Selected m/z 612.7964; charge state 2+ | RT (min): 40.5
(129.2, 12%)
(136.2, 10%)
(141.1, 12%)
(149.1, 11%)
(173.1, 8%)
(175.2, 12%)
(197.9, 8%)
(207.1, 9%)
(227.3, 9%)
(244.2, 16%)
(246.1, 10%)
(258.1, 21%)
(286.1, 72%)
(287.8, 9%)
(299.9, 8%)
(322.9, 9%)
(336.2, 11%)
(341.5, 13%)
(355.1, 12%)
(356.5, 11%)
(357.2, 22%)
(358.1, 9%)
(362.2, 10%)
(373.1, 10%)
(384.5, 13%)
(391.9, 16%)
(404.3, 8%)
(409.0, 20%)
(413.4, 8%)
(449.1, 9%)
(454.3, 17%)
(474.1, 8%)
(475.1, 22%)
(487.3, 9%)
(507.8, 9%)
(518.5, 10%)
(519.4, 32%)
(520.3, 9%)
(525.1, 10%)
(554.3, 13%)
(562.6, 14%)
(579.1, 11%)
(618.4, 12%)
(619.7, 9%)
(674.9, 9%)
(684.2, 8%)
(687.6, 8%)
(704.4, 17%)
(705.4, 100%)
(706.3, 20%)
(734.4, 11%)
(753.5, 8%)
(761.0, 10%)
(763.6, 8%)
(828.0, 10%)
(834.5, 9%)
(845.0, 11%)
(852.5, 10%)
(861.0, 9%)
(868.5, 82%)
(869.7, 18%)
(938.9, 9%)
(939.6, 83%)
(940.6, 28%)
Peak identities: 175.2 (y1), 519.4 (y4), 618.4 (y5), 705.4 (y6), 868.5 (y7), 939.6 (y8), 173.1 (b2), 286.1 (b3), 357.2 (b4), 244.2 (y2-18), 136.2 (immonium Y), 869.7 (y7 iso1), 940.6 (y8 iso1)
Best hit: N[Deamidated]GIAYSVEQSR
Estimated probability: 0.98
Theoretical neutral mass: 1223.5782 Da
Share of listed intensity explained: 46%
Bond coverage: 7 of 10
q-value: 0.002
Observed mass: 1223.578 Da
Order not fixed by the main ion series: N1-G2, E8-S10

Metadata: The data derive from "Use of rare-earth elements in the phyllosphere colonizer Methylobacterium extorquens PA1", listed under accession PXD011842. Organism: Methylorubrum extorquens PA1. Conditions of this sample: strain: PA1; material: bacterial cells. Digestion: trypsin. Fragmentation by HCD; spectra measured on Orbitrap Fusion. Fragments were measured at unit resolution, so match them within 0.5 m/z.